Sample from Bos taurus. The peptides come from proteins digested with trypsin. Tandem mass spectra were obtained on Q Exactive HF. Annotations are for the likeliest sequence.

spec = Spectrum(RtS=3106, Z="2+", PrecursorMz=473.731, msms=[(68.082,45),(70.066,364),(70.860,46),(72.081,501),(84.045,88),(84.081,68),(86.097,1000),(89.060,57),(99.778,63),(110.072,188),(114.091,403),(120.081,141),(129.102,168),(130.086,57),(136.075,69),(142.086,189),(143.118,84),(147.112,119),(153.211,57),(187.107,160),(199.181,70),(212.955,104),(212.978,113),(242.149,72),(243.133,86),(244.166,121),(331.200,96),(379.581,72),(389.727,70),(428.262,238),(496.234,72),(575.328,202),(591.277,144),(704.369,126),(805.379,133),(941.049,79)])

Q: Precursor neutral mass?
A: M = (m/z − 1.00728) × 2 = 945.447 Da.

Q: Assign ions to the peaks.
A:
147.112 y1
244.166 y2
331.200 y3
591.277 y5
805.379 y7
142.086 b1
129.102 y1-18
130.086 y1-17
114.091 a1
70.066 P immonium
72.081 V immonium
84.045 E-18 immonium
84.081 K-17 immonium

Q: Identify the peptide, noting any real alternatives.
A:
- (ac)-VDVMESPK (very strong)

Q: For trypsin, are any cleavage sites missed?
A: Zero missed sites.

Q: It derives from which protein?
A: Replication protein A 14 kDa subunit (RPA3, Q3SZ11), residues 2 to 9.

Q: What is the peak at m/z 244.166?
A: m/z 244.166, ion y2, the last 2 residues (PK), charge 1+.